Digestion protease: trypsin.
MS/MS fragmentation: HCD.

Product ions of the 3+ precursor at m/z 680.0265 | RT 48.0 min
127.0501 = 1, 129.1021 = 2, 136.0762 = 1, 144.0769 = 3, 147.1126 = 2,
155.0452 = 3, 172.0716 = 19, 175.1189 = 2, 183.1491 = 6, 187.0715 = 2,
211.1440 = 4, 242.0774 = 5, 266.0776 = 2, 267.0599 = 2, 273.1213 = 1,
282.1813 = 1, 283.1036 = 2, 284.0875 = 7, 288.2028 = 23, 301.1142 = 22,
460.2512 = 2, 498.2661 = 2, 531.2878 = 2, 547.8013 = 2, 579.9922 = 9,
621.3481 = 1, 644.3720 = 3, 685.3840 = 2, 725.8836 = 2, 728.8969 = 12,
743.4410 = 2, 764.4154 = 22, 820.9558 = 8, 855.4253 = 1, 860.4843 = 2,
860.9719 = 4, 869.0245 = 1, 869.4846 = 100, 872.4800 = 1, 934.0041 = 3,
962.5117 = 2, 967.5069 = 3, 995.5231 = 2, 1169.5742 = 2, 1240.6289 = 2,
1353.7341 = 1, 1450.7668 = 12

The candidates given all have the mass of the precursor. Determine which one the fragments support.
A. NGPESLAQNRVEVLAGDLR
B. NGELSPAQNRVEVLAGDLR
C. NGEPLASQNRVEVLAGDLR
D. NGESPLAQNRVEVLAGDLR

It is C, NGEPLASQNRVEVLAGDLR. b and y ions matched to peaks: 13 for A, 14 for B, 17 for C and 14 for D.

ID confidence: almost certain, 99%
Peak labels: y1 (175.12) | y2 (288.20) | y4 (460.25) | y5 (531.29) | y6 (644.37) | y7 (743.44) | y8 (872.48) | y11++ (621.35) | y12++ (685.38) | y13++ (728.90) | y14++ (764.42) | y15++ (820.96) | y16++ (869.48) | y16+++ (579.99) | y17++ (934.00) | y18++ (962.51) | b2 (172.07) | b3 (301.11) | y16-H2O++ (860.48) | y16-NH3++ (860.97) | b2-NH3 (155.05) | b3-H2O (283.10) | b3-NH3 (284.09) | a2 (144.08) | a3 (273.12) | PL-CO internal (183.15) | GE internal (187.07) | PL internal (211.14) | PLA internal (282.18)